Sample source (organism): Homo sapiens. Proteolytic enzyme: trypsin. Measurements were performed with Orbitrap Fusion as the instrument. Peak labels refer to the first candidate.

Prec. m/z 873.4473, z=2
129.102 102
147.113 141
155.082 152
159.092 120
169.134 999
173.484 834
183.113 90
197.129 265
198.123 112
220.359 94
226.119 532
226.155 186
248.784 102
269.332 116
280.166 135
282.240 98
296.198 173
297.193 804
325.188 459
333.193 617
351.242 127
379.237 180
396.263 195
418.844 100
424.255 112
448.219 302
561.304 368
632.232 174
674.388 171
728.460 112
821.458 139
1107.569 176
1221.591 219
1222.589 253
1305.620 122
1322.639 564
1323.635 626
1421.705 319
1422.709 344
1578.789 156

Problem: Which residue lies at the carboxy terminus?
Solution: Lysine, K.

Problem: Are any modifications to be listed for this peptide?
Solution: No, none.

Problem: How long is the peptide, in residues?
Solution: Peptide length = 16 residues.

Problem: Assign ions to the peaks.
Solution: {"y1": 147.11, "y2": 333.19, "y3": 448.22, "y4": 561.30, "y5": 674.39, "y6": 821.46, "y10": 1221.59, "y11": 1322.64, "y12": 1421.71, "b3": 226.12, "b4": 325.19, "b5": 424.26, "y1-H2O": 129.10, "y11-NH3": 1305.62, "a3": 198.12, "a4": 297.19, "a5": 396.26, "int(PVV)": 296.20, "immonium W": 159.09, "y10 M+1": 1222.59, "y11 M+1": 1323.64, "y12 M+1": 1422.71}

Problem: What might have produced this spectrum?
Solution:
1) AGPVVTDNGNFILDWK 99%

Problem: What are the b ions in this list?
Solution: b3, b4 and b5.

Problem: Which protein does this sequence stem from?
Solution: Ribose-5-phosphate isomerase (RPIA, P49247), residues 246 to 261.

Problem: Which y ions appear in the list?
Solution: y1, y2, y3, y4, y5, y6, y10, y11 and y12.